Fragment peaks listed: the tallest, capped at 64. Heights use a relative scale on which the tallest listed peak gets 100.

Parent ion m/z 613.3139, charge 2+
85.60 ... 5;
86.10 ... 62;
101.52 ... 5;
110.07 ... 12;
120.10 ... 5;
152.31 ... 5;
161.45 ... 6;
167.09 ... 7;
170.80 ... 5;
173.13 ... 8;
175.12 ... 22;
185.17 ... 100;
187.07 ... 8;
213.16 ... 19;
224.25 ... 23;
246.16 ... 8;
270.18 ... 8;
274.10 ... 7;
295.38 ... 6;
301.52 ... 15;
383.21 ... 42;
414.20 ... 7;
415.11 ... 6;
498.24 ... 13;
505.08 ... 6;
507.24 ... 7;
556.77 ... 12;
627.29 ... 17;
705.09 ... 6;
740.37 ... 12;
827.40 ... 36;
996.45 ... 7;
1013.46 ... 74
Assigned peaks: 175.12 = y1 +R; 246.16 = y2 +A; 383.21 = y3 +H; 498.24 = y4 +D; 627.29 = y5 +E; 740.37 = y6 +L; 827.40 = y7 +S; 414.20 = y7++; 1013.46 = y9 +GE; 507.24 = y9++; 556.77 = y10++ +V; 213.16 = b2 +LV; 270.18 = b3 +G; 996.45 = y9-NH3; 185.17 = a2; 187.07 = int GE; 274.10 = int GES; 86.10 = L/I immonium; 110.07 = H immonium
Candidate: LVGESLEDHAR
P(correct): 0.99
Mods: none; Chemical formula: C51H84N16O19; Theoretical neutral mass: 1224.6099 Da; Precursor mass error: +2.8 ppm; Bonds covered: 10 of 10; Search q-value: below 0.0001; Protein match: ATP synthase subunit b (atpF, A0ABY6IEN9); Residues: 151-161; Species: Streptomyces peucetius; Observed mass: 1224.613 Da

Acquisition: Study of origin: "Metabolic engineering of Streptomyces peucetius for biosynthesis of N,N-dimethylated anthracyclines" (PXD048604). The sample originates from Streptomyces peucetius subsp. caesius. Peptides were produced with trypsin as the protease. For these measurements the instrument was Q Exactive HF and fragmentation was done by HCD.